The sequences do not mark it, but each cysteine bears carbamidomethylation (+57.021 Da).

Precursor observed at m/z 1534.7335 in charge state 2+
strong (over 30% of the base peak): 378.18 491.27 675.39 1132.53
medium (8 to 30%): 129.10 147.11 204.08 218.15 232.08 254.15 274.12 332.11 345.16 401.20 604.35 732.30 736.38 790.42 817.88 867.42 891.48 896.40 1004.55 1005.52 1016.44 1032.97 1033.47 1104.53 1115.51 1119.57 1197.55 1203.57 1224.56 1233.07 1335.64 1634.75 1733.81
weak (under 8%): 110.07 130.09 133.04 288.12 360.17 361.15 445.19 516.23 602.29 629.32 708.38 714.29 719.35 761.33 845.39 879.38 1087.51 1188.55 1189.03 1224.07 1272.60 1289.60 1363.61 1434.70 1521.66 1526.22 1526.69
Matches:
#1 LKENNHCHVACSALVTDDLTDAIICAK, 0.99
Mods: only the fixed ones
Formula: C127H210N38O44S3
Precursor error: -0.0 ppm
Matched intensity: 90%
Cleavages seen: 18 of 26
Protein: Lysozyme-like protein 2 (LYZL2, Q7Z4W2)
Position in protein: 88-114
Taxon: Homo sapiens
Measured neutral mass: 3067.452 Da
Residues whose order the peaks leave open: L1-H6, S12-A13, T16-D17, L19-T20
Annotation:
110.07,Imm-H
129.10,y1-18
130.09,y1-17
133.04,Imm-C(cam)
147.11,y1
204.08,internal-AC-28
218.15,y2
232.08,internal-AC
274.12,internal-IC
288.12,internal-TDA
332.11,internal-TDD
345.16,internal-ICA
360.17,y3-18
361.15,y3-17
378.18,y3
401.20,internal-LTDA
445.19,internal-TDDL
491.27,y4
604.35,y5
675.39,y6
708.38,a6
719.35,b6-17
736.38,b6
761.33,b13^2+
790.42,y7
817.88,b14^2+
867.42,b15^2+
879.38,b7-17
896.40,b7
1004.55,y9
1016.44,b8-17
1032.97,b18^2+
1033.47,b8
1104.53,a9
1115.51,b9-17
1119.57,y10
1132.53,b9
1188.55,b21-18^2+
1189.03,b21-17^2+
1197.55,b21^2+
1203.57,b10
1224.07,b22-18^2+
1224.56,b22-17^2+
1233.07,b22^2+
1289.60,b23^2+
1335.64,y12
1363.61,b11
1434.70,y13
1521.66,b13
1526.22,precursor-17^2+
1634.75,b14
1733.81,b15

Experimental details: The sample comes from Homo sapiens. Proteins were cut into peptides with trypsin. MS/MS fragmentation: HCD.